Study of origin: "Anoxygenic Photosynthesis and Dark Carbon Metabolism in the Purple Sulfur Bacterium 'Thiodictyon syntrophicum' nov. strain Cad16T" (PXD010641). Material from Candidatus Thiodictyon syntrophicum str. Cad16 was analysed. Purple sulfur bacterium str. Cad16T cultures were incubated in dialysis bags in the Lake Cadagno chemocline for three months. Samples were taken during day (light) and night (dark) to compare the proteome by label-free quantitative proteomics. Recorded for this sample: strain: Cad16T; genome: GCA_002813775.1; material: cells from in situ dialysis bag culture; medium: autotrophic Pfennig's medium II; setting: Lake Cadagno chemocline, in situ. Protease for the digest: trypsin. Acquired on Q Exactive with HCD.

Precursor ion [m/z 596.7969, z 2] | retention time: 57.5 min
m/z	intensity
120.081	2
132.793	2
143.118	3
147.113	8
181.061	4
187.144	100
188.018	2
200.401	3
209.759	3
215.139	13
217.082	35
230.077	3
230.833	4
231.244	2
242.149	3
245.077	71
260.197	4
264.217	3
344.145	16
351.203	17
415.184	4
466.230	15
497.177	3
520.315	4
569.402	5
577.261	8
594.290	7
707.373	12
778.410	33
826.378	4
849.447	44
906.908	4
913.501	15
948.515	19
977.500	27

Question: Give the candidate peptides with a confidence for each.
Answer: DEVAALQDGFK [0.99]

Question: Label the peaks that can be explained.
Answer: 120.08 Imm-F, 147.11 y1, 217.08 a2, 242.15 internal-LQ, 245.08 b2, 344.15 b3, 351.20 y3, 415.18 b4, 466.23 y4, 577.26 y5-17, 594.29 y5, 707.37 y6, 778.41 y7, 849.45 y8, 948.52 y9

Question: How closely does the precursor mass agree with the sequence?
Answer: The error is +1.7 ppm relative to the theoretical m/z of 596.7959.

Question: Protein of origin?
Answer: Uncharacterized protein (THSYN_18700, A0A2K8UB13), residues 119 to 129 (shared; other genes: 1).

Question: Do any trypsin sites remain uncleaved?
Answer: Missed sites: 0.

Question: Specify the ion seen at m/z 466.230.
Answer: At m/z 466.230: y4, corresponding to the last 4 residues (DGFK), charge 1+.